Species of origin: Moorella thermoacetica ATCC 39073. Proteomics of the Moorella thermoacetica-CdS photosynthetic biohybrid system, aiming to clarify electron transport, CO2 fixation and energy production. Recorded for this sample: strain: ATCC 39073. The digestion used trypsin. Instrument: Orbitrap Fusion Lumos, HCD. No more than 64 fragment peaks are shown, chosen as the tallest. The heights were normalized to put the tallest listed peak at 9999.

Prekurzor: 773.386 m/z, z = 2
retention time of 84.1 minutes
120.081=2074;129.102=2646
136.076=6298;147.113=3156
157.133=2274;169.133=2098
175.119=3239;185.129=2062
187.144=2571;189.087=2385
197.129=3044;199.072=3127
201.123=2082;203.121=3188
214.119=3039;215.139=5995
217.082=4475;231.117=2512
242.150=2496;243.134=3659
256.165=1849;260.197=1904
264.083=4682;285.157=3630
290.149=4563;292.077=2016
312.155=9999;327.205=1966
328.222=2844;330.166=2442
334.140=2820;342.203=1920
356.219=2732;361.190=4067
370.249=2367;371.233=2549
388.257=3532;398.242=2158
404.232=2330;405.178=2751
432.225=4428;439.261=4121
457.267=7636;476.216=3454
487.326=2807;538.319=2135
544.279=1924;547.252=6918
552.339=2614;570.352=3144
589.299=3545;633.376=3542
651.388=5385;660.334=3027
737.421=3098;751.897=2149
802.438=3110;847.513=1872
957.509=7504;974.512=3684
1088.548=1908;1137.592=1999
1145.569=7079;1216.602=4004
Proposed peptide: DTLAGMGYSYVQLK - 99%
PTMs: none | Intensity explained: 34% | Cleavages seen: 10 of 13 | Measured neutral mass: 1544.757 Da | Order taken from the database: D1-T2, G7-Y8, S9-Y10
Marked peaks: 129.102 [y_1-H2O+]; 136.076 [imm. Y]; 147.113 [y_1+]; 189.087 [a_2+]; 199.072 [b_2-H2O+]; 217.082 [b_2+]; 242.150 [int. LAG]; 260.197 [y_2+]; 312.155 [b_3-H2O+]; 330.166 [b_3+]; 370.249 [y_3-H2O+]; 371.233 [y_3-NH3+]; 388.257 [y_3+]; 487.326 [y_4+]; 737.421 [y_6+]; 957.509 [y_8+]; 1088.548 [y_9+]; 1145.569 [y_10+]; 1216.602 [y_11+]